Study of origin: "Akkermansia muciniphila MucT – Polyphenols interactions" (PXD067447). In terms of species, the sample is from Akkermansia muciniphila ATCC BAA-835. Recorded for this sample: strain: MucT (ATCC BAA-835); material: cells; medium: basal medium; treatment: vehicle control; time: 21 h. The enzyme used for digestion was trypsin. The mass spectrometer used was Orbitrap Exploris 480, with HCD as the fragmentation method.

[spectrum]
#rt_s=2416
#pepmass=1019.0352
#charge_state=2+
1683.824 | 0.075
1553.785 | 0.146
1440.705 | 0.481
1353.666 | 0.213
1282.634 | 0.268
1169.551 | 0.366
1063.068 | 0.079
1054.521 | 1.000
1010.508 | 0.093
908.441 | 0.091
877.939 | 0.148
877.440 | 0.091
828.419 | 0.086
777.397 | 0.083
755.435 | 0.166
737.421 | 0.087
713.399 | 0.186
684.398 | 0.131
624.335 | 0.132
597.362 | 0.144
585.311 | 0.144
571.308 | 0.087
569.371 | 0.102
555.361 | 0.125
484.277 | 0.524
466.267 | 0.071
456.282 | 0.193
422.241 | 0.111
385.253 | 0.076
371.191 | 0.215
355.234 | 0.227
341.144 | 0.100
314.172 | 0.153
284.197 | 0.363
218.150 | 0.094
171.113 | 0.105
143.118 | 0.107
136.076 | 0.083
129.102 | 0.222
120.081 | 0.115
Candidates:
1. GLIAEISALDPEDKYGFAK (confidence 99%)
Monoisotopic mass: 2036.0466 Da
Share of listed intensity explained: 87%
Bonds covered: 14 of 18
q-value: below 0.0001
Source protein: Thioredoxin domain (Amuc_1841, B2UN47)
Organism: Akkermansia muciniphila
Precursor neutral mass: 2036.056 Da
Order taken from the database: G1-L2, P11-E12, G16-F17, A18-K19
What each peak is:
mz,ion
120.081,immonium F
129.102,y1-H2O
136.076,immonium Y
143.118,a2
171.113,b2
218.150,y2
284.197,b3
314.172,internal IAE
355.234,b4
422.241,y4
456.282,a5
466.267,b5-H2O
484.277,b5
569.371,a6
585.311,y5
597.362,b6
684.398,b7
713.399,y6
737.421,b8-H2O
755.435,b8
777.397,y14²⁺
828.419,y7
877.440,y16²⁺
877.939,y16²⁺ isotope
1010.508,precursor-NH3²⁺
1054.521,y9
1169.551,y10
1282.634,y11
1353.666,y12
1440.705,y13
1553.785,y14